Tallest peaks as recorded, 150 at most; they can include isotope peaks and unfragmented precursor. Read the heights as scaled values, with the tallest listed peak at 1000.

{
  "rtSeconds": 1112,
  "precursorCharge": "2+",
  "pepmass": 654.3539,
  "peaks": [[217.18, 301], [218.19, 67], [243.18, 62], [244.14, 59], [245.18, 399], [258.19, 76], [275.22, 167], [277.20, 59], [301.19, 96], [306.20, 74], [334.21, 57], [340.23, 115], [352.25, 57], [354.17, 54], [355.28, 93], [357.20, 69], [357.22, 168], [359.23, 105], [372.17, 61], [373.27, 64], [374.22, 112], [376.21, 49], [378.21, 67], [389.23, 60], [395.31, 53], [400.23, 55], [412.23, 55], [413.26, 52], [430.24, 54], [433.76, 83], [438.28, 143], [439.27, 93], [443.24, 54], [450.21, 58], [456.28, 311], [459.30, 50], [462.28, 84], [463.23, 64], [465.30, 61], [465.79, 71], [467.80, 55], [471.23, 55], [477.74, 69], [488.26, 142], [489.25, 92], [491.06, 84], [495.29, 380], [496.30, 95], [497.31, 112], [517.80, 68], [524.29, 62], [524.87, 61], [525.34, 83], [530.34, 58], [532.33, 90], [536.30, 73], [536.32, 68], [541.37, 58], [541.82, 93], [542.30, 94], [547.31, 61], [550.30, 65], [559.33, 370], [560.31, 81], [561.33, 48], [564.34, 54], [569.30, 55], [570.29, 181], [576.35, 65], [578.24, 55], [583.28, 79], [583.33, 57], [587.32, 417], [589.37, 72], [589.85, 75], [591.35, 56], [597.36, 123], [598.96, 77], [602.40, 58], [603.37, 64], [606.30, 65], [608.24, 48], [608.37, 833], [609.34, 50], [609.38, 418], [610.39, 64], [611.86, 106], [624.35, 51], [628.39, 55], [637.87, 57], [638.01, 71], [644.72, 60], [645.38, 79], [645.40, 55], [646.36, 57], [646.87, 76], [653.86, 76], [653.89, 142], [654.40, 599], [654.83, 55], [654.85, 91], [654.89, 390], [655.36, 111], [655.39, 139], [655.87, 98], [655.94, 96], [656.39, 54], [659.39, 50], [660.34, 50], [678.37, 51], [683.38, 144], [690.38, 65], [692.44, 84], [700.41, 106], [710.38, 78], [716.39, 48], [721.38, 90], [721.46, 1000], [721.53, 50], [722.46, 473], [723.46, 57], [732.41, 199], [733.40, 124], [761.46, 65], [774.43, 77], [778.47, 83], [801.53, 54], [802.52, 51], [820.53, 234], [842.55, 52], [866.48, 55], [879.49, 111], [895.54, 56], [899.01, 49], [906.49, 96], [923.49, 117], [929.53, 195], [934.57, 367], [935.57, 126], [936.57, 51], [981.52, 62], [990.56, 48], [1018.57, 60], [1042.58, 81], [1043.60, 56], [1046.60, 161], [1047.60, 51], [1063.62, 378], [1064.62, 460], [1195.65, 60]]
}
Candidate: MLENVILGYQK
Match probability: 99%
Could also be: none close
Modified residues: none; Chemical formula: C59H98N14O17S; Monoisotopic mass: 1306.6955 Da; Mass error: -1.7 ppm; Intensity explained: 34%; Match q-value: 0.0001; Precursor neutral mass: 1306.693 Da; Order not shown by the fragments: M1-L2, Q10-K11
Peak identities: 217.18 [a2], 245.18 [b2], 258.19 [y2-NH3], 275.22 [y2], 374.22 [b3], 438.28 [y3], 471.23 [b4-NH3], 488.26 [b4], 495.29 [y4], 496.30 [y4 iso1], 532.33 [y9^2], 569.30 [b5-H2O], 570.29 [b5-NH3], 587.32 [b5], 591.35 [y5-NH3], 608.37 [y5], 609.34 [y5 iso1], 683.38 [b6-NH3], 700.41 [b6], 721.46 [y6], 820.53 [y7], 934.57 [y8], 935.57 [y8 iso1], 1046.60 [y9-NH3], 1047.60 [y9-NH3 iso1], 1063.62 [y9]

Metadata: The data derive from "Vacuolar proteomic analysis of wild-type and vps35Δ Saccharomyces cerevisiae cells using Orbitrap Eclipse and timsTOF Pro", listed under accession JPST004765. The biological source of the sample is Saccharomyces cerevisiae. The sample: strain: BY4741; material: isolated vacuoles; genotype: vps35 deletion; time: stationary phase. The peptides result from digestion with trypsin. Fragment m/z values are accurate only to about 0.5.